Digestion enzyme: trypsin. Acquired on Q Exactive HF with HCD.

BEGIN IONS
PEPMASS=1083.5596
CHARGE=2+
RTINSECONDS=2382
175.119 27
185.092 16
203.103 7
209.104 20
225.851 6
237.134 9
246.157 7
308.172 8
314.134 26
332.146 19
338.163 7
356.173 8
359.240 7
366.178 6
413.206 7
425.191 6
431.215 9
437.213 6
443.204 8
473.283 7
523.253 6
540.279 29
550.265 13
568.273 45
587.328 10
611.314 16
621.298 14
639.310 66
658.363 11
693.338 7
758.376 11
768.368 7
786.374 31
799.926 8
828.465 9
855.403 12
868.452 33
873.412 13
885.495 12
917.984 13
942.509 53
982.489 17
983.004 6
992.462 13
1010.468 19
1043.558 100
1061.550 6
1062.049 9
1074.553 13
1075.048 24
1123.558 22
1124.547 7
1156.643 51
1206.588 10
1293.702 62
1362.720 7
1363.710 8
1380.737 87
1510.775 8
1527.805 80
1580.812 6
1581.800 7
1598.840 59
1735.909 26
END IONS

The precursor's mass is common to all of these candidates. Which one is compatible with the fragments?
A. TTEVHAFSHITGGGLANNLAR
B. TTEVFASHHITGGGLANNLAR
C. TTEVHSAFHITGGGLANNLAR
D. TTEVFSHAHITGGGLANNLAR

Candidate A: TTEVHAFSHITGGGLANNLAR.

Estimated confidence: 99%
Peak assignments:
175.119,y1
185.092,b2-H2O
203.103,b2
209.104,int HA
237.134,int VH
246.157,y2
308.172,int VHA
314.134,b3-H2O
332.146,b3
356.173,int HAF
359.240,y3
366.178,int EVH
413.206,b4-H2O
431.215,b4
437.213,int EVHA
443.204,int HAFS
473.283,y4
540.279,a5
550.265,b5-H2O
568.273,b5
587.328,y5
611.314,a6
621.298,b6-H2O
639.310,b6
658.363,y6
768.368,b7-H2O
786.374,b7
799.926,y16^2
828.465,y8
855.403,b8-H2O
868.452,y17^2
873.412,b8
885.495,y9
917.984,y18^2
942.509,y10
992.462,b9-H2O
1010.468,b9
1043.558,y11
1074.553,parent-H2O^2
1075.048,parent-NH3^2
1123.558,b10
1156.643,y12
1206.588,b11-H2O
1293.702,y13
1362.720,y14-H2O
1363.710,y14-NH3
1380.737,y14
1510.775,y15-NH3
1527.805,y15
1580.812,y16-H2O
1581.800,y16-NH3
1598.840,y16
1735.909,y17